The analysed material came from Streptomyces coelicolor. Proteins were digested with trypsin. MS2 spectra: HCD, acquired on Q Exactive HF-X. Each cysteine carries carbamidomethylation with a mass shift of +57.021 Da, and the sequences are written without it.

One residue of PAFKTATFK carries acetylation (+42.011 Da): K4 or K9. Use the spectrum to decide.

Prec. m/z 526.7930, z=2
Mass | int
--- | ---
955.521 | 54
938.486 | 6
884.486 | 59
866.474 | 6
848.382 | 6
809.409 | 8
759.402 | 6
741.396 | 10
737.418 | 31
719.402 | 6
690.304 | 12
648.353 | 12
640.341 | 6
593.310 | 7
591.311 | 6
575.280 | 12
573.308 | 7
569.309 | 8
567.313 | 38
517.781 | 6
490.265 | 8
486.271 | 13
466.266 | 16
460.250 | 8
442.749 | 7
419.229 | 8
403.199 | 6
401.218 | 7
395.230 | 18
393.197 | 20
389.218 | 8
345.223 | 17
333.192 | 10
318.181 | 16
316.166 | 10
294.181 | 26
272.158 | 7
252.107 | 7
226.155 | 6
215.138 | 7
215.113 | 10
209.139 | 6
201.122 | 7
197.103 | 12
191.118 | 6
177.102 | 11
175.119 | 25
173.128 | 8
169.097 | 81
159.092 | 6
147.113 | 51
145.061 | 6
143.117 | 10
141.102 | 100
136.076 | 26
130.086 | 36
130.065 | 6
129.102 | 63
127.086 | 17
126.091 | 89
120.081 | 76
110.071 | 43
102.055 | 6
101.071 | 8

K4 fits y1 at 147.113, y2 at 294.181 and y5 at 567.313; the alternative, K9, fails to. So it is K4: PAFK(ac)TATFK.

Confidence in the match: very high, 99%
Marked peaks: y1 147.113 | y2 294.181 | y3 395.230 | y4 466.266 | y5 567.313 | y6 737.418 | y7 884.486 | y7(2+) 442.749 | y8 955.521 | b2 169.097 | b3 316.166 | b4 486.271 | b7 759.402 | y1-H2O 129.102 | y1-NH3 130.086 | y6-H2O 719.402 | y7-H2O 866.474 | b5-H2O 569.309 | b6-H2O 640.341 | b7-H2O 741.396 | a2 141.102 | K(ac)T internal 272.158 | FK(ac) internal 318.181 | AFK(ac) internal 389.218 | FK(ac)T-H2O internal 401.218 | FK(ac)T internal 419.229 | AFK(ac)T internal 490.265 | F immonium 120.081 | K(ac)-NH3 immonium 126.091 | K(ac) immonium 143.117